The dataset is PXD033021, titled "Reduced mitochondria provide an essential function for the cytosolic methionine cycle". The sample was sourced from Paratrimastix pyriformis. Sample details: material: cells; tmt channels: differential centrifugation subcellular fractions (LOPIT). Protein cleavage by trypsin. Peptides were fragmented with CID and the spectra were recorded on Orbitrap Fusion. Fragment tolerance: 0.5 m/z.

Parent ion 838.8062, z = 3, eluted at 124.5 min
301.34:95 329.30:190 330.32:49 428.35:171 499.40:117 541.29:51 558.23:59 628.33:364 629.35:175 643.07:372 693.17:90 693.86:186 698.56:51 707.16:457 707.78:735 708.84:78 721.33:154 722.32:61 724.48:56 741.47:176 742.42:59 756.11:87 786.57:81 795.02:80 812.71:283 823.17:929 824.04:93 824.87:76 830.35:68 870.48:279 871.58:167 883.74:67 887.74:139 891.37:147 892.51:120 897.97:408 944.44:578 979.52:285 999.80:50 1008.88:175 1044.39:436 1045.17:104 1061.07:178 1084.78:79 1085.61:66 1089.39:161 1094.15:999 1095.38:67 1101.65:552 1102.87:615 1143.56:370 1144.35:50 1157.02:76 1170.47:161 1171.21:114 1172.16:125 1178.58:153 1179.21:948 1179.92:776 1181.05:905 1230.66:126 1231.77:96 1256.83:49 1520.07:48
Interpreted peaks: 558.23 -> y4, 721.33 -> y5 +Y, 891.37 -> y7 +GI, 1101.65 -> y9 +PL, 1230.66 -> y10 +E, 823.17 -> y12 2+ +GK[TMT6plex], 887.74 -> y13 2+ +E, 944.44 -> y14 2+ +L, 1008.88 -> y15 2+ +E, 1044.39 -> y16 2+ +A, 329.30 -> b1 +[TMT6plex]-V, 428.35 -> b2 +V, 499.40 -> b3 +A, 628.33 -> b4 +E, 741.47 -> b5 +L, 870.48 -> b6 +E, 643.07 -> b8 2+ +GK[TMT6plex], 707.78 -> b9 2+ +E, 756.11 -> b10 2+ +P, 812.71 -> b11 2+ +L, 897.97 -> b13 2+ +GI, 979.52 -> b14 2+ +Y, 1061.07 -> b15 2+ +Y, 1089.39 -> b16 2+ +G, 541.29 -> y4-NH3, 1084.78 -> y17-H2O 2+, 724.48 -> b5-NH3, 698.56 -> b9-H2O 2+, 301.34 -> a1, 1256.83 -> a8, 629.35 -> b4 iso1, 722.32 -> y5 iso1, 742.42 -> b5 iso1, 871.58 -> b6 iso1, 1231.77 -> y10 iso1
Assignment: [TMT6plex]-VVAELEGK[TMT6plex]EPLGIYYGYR (prob. 99%)
Chemical formula: C112[13C]8H186N24[15N]2O32
Calculated mass: 2513.3936 Da
Precursor mass error: +1.3 ppm
Intensity explained: 53%
Bonds covered: 14 of 17
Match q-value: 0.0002
Organism: Paratrimastix pyriformis
Neutral mass: 2513.397 Da
Order not fixed by the main ion series: G7-K8, G12-I13, Y17-R18